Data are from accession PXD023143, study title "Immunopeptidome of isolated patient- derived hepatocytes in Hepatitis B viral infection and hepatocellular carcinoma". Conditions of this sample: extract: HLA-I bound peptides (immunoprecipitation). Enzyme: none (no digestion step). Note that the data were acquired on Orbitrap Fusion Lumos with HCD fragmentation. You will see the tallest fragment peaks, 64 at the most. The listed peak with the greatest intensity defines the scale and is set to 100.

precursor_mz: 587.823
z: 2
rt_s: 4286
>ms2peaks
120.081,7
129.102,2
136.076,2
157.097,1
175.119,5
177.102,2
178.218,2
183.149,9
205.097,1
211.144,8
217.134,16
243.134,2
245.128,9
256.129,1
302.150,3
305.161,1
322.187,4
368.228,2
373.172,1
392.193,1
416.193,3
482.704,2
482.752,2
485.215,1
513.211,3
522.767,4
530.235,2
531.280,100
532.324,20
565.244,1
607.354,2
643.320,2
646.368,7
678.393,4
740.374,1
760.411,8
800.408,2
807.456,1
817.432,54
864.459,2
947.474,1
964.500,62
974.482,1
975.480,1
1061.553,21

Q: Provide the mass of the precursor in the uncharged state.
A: The m/z less the proton mass (1.00728), all multiplied by 2, is 1173.631 Da.

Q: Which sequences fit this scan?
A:
1. IPFGNNPIFR | 99%

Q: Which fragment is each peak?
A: immonium F (120.08); y1 (175.12); internal FG-CO (177.10); a2 (183.15); internal FG (205.10); b2 (211.14); internal PF-CO (217.13); internal PF (245.13); internal PFG (302.15); y2-NH3 (305.16); y2 (322.19); internal PFGN (416.19); y8^2 (482.75); y9-NH3^2 (522.77); internal PFGNN (530.24); y9^2 (531.28); y4 (532.32); b6 (643.32); y5 (646.37); b7 (740.37); y6 (760.41); y7-NH3 (800.41); y7 (817.43); y8-NH3 (947.47); y8 (964.50); y9 (1061.55)

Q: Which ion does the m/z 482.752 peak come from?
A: Assignment for m/z 482.752: y8^2, i.e. the last 8 residues (FGNNPIFR), charge 2+.

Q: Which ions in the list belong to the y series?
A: y1, y2, y4, y5, y6, y7, y8 and y9.

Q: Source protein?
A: Delta(24)-sterol reductase (DHCR24, Q15392), residues 343 to 352.